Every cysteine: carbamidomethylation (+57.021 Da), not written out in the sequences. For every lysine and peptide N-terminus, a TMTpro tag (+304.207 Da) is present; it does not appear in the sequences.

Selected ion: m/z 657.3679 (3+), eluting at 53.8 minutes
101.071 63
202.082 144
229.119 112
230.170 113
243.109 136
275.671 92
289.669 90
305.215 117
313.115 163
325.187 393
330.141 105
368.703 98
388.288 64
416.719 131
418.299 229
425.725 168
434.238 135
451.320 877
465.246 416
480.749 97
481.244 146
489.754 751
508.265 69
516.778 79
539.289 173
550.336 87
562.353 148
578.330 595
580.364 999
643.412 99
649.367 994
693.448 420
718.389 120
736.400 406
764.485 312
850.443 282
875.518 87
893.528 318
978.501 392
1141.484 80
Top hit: CIASNQVEALEK - very strong, 99%
Mods: only the fixed ones; Formula: C72[13C]14H146N18[15N]4O27S; Theoretical neutral mass: 1969.0800 Da; Precursor error: +1.0 ppm; Explained intensity: 69%; Cleavages seen: 11 of 11; From protein: Leucine-rich PPR motif-containing protein, mitochondrial (Lrpprc, Q6PB66); Taxon: Mus musculus; Measured neutral mass: 1969.082 Da; Stretches of unproven order: none
Labelled peaks:
* 101.071 = Q immonium
* 202.082 = internal-SN
* 229.119 = internal-VE
* 243.109 = internal-NQ
* 305.215 = cleaved tag
* 330.141 = internal-SNQ
* 451.320 = y_1
* 465.246 = b_1
* 550.336 = a_2
* 562.353 = y_2-H2O
* 578.330 = b_2
* 580.364 = y_2
* 649.367 = b_3
* 693.448 = y_3
* 718.389 = b_4-H2O
* 736.400 = b_4
* 764.485 = y_4
* 850.443 = b_5
* 875.518 = y_5-H2O
* 893.528 = y_5
* 978.501 = b_6

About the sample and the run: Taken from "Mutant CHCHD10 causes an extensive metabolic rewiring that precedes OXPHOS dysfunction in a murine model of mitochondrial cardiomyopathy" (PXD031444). Source species: Mus musculus. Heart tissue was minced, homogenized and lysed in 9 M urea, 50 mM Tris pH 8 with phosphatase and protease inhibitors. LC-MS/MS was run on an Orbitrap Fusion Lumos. Peptides were produced with trypsin as the protease. The spectra come from Orbitrap Fusion Lumos, and fragmentation was by HCD.